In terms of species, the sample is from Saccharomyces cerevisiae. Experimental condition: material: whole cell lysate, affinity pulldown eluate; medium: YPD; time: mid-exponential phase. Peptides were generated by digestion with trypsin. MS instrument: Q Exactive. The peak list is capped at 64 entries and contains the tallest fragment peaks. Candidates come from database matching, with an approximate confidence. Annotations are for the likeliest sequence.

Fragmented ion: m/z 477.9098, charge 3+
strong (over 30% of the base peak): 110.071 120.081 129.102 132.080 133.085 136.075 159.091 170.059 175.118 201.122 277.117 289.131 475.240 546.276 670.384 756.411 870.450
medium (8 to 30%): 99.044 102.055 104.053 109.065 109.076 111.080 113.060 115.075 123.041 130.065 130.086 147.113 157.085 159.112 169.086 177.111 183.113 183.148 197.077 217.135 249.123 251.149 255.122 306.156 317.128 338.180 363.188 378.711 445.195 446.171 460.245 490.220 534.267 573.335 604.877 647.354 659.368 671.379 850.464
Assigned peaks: 175.118 (y1), 338.180 (y2), 475.240 (y3), 546.276 (y4), 659.368 (y5), 756.411 (y6), 378.711 (y6++), 870.450 (y7), 306.156 (a2), 249.123 (FE-CO internal), 277.117 (FE internal), 102.055 (imm(E)), 110.071 (imm(H)), 120.081 (imm(F)), 136.075 (imm(Y)), 159.091 (imm(W))
Top hit: WFEVNPLAHYR 0.99
Chemical formula: C69H94N18O16 | Bonds covered: 7 of 10 | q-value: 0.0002 | Protein: Origin recognition complex subunit 1 (ORC1, P54784) | Observed mass: 1430.708 Da